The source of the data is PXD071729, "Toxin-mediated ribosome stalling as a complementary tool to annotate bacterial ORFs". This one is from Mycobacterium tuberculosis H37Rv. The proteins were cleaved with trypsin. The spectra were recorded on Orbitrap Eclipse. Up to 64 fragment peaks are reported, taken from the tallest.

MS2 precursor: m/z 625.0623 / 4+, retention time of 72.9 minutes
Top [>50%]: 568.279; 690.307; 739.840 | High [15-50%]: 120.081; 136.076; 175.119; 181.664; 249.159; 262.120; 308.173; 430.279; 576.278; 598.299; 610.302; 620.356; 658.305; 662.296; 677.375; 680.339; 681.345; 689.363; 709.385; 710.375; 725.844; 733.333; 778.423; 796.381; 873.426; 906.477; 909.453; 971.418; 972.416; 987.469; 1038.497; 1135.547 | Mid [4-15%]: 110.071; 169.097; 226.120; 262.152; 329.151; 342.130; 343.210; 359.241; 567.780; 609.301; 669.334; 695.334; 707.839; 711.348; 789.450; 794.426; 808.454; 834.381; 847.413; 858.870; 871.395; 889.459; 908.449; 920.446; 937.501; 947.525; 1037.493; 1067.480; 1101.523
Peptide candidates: {"AVHLKDDGM[+15.9949]HGSDVIQTGW[+3.9949]ALAR": "good"}
Mods: oxidation on M9 and oxidation to kynurenine on W19; Chemical formula: C106H169N33O35S; Monoisotopic mass: 2496.2180 Da; Intensity explained: 28%; Cleavages seen: 11 of 22; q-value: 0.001; Source protein: Electron transfer flavoprotein subunit beta (etfB, P9WNG7); Organism: Mycobacterium tuberculosis; Observed mass: 2496.220 Da; Residues the ladder does not order: A1-H3, L4-H10, G11-D13, L21-A22
Ion assignments: 110.071 imm H, 175.119 y1, 308.173 b3, 359.241 y3, 430.279 y4, 620.356 y5, 677.375 y6, 689.363 y13++, 690.307 b13++, 739.840 b14++, 778.423 y7, 796.381 b15++, 889.459 y8-NH3, 906.477 y8